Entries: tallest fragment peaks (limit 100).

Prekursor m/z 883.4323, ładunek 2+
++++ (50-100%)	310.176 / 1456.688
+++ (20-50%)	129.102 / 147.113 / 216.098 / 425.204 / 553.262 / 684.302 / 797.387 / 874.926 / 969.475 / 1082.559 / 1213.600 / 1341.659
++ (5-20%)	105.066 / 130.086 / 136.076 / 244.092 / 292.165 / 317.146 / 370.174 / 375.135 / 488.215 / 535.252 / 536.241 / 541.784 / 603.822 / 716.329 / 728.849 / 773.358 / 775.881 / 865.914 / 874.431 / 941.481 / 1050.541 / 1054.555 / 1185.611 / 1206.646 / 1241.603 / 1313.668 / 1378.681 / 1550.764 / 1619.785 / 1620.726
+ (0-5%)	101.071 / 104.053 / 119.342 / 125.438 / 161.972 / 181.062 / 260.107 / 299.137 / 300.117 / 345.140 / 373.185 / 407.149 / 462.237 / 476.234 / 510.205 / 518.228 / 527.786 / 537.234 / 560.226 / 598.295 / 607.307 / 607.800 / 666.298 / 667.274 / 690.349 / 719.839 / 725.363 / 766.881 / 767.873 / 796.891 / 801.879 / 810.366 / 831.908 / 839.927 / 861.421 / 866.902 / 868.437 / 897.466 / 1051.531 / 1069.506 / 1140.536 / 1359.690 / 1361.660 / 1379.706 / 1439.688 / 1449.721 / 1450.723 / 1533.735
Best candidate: SQTAGDRGPVLMQDYK
Conf.: 99%
Modified residues: none | Monoisotopic mass: 1764.8465 Da | Organism: Cellulophaga lytica | Precursor neutral mass: 1764.850 Da | Stretches of unproven order: S1-Q2, G5-D6, P9-V10
Assigned peaks:
immonium Q: 101.071
immonium M: 104.053
y1-H2O: 129.102
y1-NH3: 130.086
immonium Y: 136.076
y1: 147.113
b2: 216.098
internal QD: 244.092
internal MQ: 260.107
y2-H2O: 292.165
b3-H2O: 299.137
b3-NH3: 300.117
y2: 310.176
b3: 317.146
internal TAGD: 345.140
b4-H2O: 370.174
internal MQD: 375.135
y3: 425.204
b10-H2O++: 476.234
internal LMQD: 488.215
y4-H2O: 535.252
y4-NH3: 536.241
b11++: 541.784
y4: 553.262
b6: 560.226
b12-H2O++: 598.295
y10++: 603.822
b12++: 607.307
y5-H2O: 666.298
y5-NH3: 667.274
y5: 684.302
b7: 716.329
b14-H2O++: 719.839
y13++: 725.363
b14++: 728.849
y14-H2O++: 766.881
b8: 773.358
y14++: 775.881
y6: 797.387
parent-H2O++: 874.431
parent-NH3++: 874.926
a10: 941.481
b10: 969.475
y9: 1050.541
b11: 1082.559
a12: 1185.611
b12: 1213.600
a13: 1313.668
b13: 1341.659
y12-NH3: 1361.660
y12: 1378.681
y13: 1449.721
y13 M+1: 1450.723
b14: 1456.688
y14-NH3: 1533.735
y14: 1550.764

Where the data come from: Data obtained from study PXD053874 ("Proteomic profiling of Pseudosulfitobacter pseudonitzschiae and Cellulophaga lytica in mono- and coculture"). Organisms in this study: Cellulophaga lytica and Pseudosulfitobacter pseudonitzschiae. Sample conditions: material: cells from agar colonies; medium: RMAR agar (1.2% agar). Protein digestion was performed with trypsin. Which instrument and fragmentation? Orbitrap Exploris 480 and HCD.